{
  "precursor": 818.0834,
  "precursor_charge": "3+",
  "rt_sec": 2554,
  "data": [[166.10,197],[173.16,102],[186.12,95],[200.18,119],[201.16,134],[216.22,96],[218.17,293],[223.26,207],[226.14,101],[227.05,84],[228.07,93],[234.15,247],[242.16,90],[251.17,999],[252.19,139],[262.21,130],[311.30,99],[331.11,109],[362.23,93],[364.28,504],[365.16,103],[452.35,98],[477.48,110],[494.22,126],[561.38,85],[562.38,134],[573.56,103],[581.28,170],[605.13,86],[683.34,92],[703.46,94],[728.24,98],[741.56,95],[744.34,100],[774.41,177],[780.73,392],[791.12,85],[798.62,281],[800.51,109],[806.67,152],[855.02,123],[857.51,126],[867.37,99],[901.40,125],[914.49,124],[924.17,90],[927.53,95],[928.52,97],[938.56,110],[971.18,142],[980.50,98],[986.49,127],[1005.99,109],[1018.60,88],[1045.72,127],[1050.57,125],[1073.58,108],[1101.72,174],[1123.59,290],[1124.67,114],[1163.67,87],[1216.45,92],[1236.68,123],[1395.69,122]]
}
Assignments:
218.17  y2
331.11  y3
166.10  y3^2+
494.22  y4
581.28  y5
744.34  y6
857.51  y7
986.49  y8
1123.59  y9
1236.68  y10
1101.72  y19^2+
780.73  y20^3+
251.17  b2
364.28  b3
226.14  b4^2+
927.53  b8
573.56  b10^2+
798.62  b14^2+
200.18  y2-H2O
201.16  y2-NH3
561.38  b5-H2O
971.18  b17-H2O^2+
223.26  a2
562.38  y9^2+ or b5-NH3
855.02  b15^2+ or y15-H2O^2+
365.16  b3 isotope
1124.67  y9 isotope
Sequence: LHLSQFNSMSALHEIYSYIAK
Match confidence: very strong
Bond coverage: 15 of 20 | Species: Mus musculus | Measured neutral mass: 2451.228 Da | Stretches of unproven order: Q5-S8, M9-S10, A20-K21

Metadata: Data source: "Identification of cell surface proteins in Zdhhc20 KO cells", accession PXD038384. The sample under study is from Mus musculus. Conditions of this sample: material: pancreatic cancer cells; genotype: wild type (parental); extract: cell surface biotinylation enrichment. Digested with trypsin. For these measurements the instrument was Orbitrap Fusion Lumos and fragmentation was done by HCD. Fragment masses are of low resolution, good to about 0.5 m/z.